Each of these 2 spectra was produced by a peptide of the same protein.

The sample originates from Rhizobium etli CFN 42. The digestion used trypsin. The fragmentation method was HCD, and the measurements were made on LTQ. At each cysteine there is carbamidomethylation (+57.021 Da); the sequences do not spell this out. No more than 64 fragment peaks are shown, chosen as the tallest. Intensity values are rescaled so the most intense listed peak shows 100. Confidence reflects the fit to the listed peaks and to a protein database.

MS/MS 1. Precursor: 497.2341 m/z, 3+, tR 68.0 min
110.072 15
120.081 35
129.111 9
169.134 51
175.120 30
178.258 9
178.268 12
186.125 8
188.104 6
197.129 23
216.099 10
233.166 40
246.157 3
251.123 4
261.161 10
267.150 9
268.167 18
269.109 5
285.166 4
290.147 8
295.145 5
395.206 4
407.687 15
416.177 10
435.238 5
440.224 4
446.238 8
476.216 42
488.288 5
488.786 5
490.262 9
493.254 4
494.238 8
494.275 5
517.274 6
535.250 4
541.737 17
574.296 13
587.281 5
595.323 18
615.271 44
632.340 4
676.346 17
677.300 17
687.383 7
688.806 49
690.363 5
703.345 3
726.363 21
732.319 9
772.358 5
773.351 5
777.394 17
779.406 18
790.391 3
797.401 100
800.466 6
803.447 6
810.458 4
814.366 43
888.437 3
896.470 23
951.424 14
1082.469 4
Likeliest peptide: IFFMHHCNIDR
ID confidence: near certain
Next best: nothing close
Fragment assignments: 110.072 = imm. H, 120.081 = imm. F, 175.120 = y1, 233.166 = a2, 261.161 = b2, 267.150 = internal-FF-CO, 269.109 = internal-MH, 290.147 = y2, 295.145 = internal-FF, 407.687 = y6++, 416.177 = internal-FMH, 476.216 = y7++, 517.274 = y4, 541.737 = y8++, 615.271 = y9++, 677.300 = y5, 688.806 = y10++, 814.366 = y6, 951.424 = y7, 1082.469 = y8

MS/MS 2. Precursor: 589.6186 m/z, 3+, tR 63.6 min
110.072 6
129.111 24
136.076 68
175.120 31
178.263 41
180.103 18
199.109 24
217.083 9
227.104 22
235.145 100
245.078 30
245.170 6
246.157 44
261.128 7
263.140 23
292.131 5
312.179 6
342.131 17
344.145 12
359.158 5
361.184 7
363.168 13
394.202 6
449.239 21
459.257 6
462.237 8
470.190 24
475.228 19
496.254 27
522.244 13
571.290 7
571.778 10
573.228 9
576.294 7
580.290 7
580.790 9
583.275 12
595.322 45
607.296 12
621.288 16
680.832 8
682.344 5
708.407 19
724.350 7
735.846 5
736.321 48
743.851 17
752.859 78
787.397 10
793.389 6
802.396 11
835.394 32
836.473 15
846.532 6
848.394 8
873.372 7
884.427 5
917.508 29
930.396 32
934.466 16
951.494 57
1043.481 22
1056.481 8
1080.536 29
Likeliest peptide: YVGSFAVLGHDGDHHR
ID confidence: near certain
Next best: nothing close
Fragment assignments: 110.072 = imm. H, 136.076 = imm. Y, 175.120 = y1, 235.145 = a2, 263.140 = b2, 292.131 = internal-GSF, 312.179 = y2, 363.168 = internal-GSFA, 449.239 = y3, 522.244 = y9++, 571.778 = y10++, 607.296 = y11++, 621.288 = y5, 680.832 = y12++, 724.350 = y13++, 736.321 = y6, 743.851 = y14-H2O++, 752.859 = y14++, 793.389 = y15-H2O++, 802.396 = y15++, 873.372 = y7, 930.396 = y8, 1043.481 = y9

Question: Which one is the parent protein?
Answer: Monophenol monooxygenase protein (RHE_PD00076, Q8KIL0).

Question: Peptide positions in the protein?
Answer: IFFMHHCNIDR (343-353), YVGSFAVLGHDGDHHR (538-553).

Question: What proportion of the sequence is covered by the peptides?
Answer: The coverage comes to 27 of 609 residues, or 4%.